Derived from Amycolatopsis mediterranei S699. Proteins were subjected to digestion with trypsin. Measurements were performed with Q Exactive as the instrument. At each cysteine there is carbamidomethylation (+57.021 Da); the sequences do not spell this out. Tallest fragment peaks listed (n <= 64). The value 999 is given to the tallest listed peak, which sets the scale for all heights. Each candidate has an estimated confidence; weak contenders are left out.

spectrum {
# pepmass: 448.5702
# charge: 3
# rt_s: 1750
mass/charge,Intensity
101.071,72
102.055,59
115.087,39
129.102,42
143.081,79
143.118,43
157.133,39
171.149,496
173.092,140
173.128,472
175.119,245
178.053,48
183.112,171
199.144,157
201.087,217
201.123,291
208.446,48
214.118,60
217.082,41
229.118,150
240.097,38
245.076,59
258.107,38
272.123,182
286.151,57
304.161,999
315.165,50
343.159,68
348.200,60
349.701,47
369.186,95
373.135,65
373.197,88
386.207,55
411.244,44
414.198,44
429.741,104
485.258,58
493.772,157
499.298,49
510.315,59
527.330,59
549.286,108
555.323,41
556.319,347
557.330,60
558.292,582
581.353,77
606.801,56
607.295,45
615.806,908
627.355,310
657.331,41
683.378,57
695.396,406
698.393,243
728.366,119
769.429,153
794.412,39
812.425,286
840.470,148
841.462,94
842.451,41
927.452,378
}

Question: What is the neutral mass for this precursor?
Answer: It comes to 1342.689 Da, via (m/z − 1.00728) × 3.

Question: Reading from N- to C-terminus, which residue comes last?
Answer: R, arginine.

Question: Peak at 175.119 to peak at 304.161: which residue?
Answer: Taking the difference yields 129.042, in agreement with glutamate (E), residue mass 129.043.

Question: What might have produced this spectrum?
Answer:
- LDEQIAVRDER	0.99

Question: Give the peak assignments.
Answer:
- 175.119: y1
- 304.161: y2
- 373.197: y6^2
- 429.741: y7^2
- 493.772: y8^2
- 558.292: y9^2
- 615.806: y10^2
- 229.118: b2
- 286.151: y2-18
- 657.331: y5-17
- 728.366: y6-17
- 840.470: y7-18
- 485.258: y8-17^2
- 549.286: y9-18^2
- 606.801: y10-18^2
- 607.295: y10-17^2
- 201.123: a2
- 217.082: internal-DE-28
- 240.097: internal-EQ-18
- 245.076: internal-DE
- 258.107: internal-EQ
- 373.135: internal-DEQ
- 101.071: imm(Q)
- 102.055: imm(E)

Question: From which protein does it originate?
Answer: 3-amino-5-hydroxybenzoate synthase (rifK, O52552), residues 252 to 262.

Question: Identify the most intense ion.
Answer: Peak at m/z 304.161, assigned y2: the last 2 residues (ER), charge 1+.